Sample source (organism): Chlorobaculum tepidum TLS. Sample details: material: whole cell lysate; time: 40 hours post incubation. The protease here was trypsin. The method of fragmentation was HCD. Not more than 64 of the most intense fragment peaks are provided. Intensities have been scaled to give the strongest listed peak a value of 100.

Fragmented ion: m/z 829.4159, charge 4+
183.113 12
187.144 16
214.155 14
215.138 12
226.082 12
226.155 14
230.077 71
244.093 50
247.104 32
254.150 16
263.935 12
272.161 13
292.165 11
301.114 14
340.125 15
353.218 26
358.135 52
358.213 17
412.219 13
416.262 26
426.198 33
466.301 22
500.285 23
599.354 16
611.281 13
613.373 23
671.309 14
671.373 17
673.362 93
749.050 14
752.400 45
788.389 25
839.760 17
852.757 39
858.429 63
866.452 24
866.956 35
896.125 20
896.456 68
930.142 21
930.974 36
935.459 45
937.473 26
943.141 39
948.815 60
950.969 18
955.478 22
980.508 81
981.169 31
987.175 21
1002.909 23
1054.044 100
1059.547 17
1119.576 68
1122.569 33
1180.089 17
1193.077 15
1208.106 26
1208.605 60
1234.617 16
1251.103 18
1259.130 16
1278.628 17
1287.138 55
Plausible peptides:
1) GGDQLGTLGTGNHFVEIDRIDAIFDQEAAVR: high
Mods: none; Molecular formula: C143H224N42O49; Monoisotopic mass: 3313.6327 Da; Intensity explained: 61%; Bond coverage: 17 of 30; Source protein: tRNA-splicing ligase RtcB (rtcB, Q8KET1); Location: 193-223; Species: Chlorobaculum tepidum
Assignments: int(TL-CO) 187.14, int(TL) 215.14, b3+ 230.08, int(DQ) 244.09, int(LGT-H2O) 254.15, int(LGT) 272.16, int(GDQ) 301.11, b4-H2O+ 340.13, b4+ 358.14, y4+ 416.26, b7-H2O+ 611.28, y6+ 673.36, y13++ 752.40, y7+ 788.39, y23+++ 858.43, y15++ 866.45, y15++ 13C 866.96, y24+++ 896.13, y16++ 930.97, y8+ 935.46, y26+++ 948.82, y17++ 980.51, y18++ 1054.04, y10+ 1119.58, y19++ 1122.57, y21++ 1208.11, y21++ 13C 1208.61, y23-NH3++ 1278.63, y23++ 1287.14